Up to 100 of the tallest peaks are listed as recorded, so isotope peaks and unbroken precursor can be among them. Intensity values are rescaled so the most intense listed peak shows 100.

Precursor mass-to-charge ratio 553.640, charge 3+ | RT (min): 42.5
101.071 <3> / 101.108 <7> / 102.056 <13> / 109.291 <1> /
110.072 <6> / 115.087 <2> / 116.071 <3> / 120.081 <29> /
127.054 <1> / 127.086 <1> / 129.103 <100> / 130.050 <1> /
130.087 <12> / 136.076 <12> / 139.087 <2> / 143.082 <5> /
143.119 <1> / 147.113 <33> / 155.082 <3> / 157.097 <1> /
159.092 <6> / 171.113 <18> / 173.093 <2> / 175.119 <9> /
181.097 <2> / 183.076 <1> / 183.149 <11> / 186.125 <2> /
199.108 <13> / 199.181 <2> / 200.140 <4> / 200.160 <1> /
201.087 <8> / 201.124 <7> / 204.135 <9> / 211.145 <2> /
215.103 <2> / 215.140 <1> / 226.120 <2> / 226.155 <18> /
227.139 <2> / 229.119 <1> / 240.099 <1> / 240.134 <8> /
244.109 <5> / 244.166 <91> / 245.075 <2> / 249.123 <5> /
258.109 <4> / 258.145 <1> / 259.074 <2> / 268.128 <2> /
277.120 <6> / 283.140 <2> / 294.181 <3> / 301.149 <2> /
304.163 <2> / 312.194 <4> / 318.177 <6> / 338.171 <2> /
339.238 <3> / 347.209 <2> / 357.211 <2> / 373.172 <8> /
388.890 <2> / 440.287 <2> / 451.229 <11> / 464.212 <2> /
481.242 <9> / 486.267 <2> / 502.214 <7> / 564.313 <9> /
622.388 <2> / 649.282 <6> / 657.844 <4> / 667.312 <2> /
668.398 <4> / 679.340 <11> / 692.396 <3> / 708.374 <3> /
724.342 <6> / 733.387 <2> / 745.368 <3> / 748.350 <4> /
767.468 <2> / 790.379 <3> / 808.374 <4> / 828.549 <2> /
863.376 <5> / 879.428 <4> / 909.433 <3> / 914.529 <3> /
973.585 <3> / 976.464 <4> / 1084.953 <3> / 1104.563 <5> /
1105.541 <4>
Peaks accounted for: y1 = 147.11 | y2 = 244.17 | y6 = 745.37 | b2 = 199.11 | b3 = 312.19 | b4 = 440.29 | b6 = 668.40 | b7 = 767.47 | b8 = 914.53 | b12^2+ = 708.37 | y1-18 = 129.10 | y1-17 = 130.09 | y2-18 = 226.16 | y2-17 = 227.14 | b2-18 = 181.10 | b3-18 = 294.18 | a2 = 171.11 | internal-PIK = 339.24 | internal-KLD = 357.21 | internal-KED = 373.17 | internal-EKED = 502.21 | K immonium = 101.11 | E immonium = 102.06 | F immonium = 120.08
Candidate peptides:
1) TPIKLDVFEKEDPK [99%]
Formula: C76H123N17O24
Theoretical neutral mass: 1657.8927 Da
From protein: Pyruvate, phosphate dikinase (ppdK, S6A7V9)
Protein positions: 302-315
Neutral mass: 1657.898 Da
Order taken from the database: T1-P2, L5-D6, E9-D12
Probably mixed in: AKFEQM(+15.99)TEDLFER/3 at m/z 553.93, with y1 = 175.12 | b2 = 200.14 | y2 = 304.16 | b3 = 347.21 | y3 = 451.23 | y4 = 564.31 | y5 = 679.34 | y7 = 909.43

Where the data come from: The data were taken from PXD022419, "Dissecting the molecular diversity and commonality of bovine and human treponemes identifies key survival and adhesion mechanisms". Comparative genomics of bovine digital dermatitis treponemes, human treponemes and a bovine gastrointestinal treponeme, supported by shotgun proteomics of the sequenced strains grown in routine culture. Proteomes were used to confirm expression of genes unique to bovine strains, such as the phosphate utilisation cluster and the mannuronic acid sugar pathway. Conditions of this sample: organism: Treponema pedis; material: cell pellet. Digestion enzyme: trypsin. The peptides were measured on Q Exactive.